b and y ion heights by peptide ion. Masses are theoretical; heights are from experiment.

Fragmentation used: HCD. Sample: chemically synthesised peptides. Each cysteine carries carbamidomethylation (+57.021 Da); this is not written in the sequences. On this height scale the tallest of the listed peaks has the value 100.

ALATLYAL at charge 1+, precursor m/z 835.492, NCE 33
132.1019	2	y1
185.1284	56	b2
203.1390	11	y2
256.1656	42	b3
357.2133	100	b4
366.2024	15	y3
470.2973	32	b5
479.2864	3	y4
633.3607	18	b6
704.3978	6	b7

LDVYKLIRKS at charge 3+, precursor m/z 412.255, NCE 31
229.1183	13	b2
234.1448	2	y2
308.7107	2	y5^2
328.1867	2	b3
372.7581	20	y6^2
390.2459	9	y3
454.2898	47	y7^2
503.3300	24	y4
503.8240	32	y8^2
561.3375	100	y9^2
616.4141	56	y5
619.3450	4	b5
744.5090	32	y6
907.5724	16	y7

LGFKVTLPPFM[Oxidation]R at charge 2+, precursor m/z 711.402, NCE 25
175.1190	3	y1
318.1812	3	b3
446.2762	16	b4
545.3446	29	b5
552.8154	10	y9^2
566.2755	4	y4
626.3495	4	y10^2
646.3923	12	b6
654.8603	3	y11^2
663.3283	100	y5
759.4763	58	b7
776.4124	14	y6
856.5291	2	b8
877.4600	46	y7
976.5284	24	y8
1104.6234	1	y9

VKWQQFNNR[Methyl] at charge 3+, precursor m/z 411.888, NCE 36
189.1346	48	y1
228.1707	16	b2
271.6579	5	b4^2
303.1775	38	y2
414.2500	12	b3
417.2205	100	y3
542.3085	4	b4
564.2889	63	y4
567.7938	2	y8^2
692.3475	22	y5
820.4060	26	y6
1006.4854	13	y7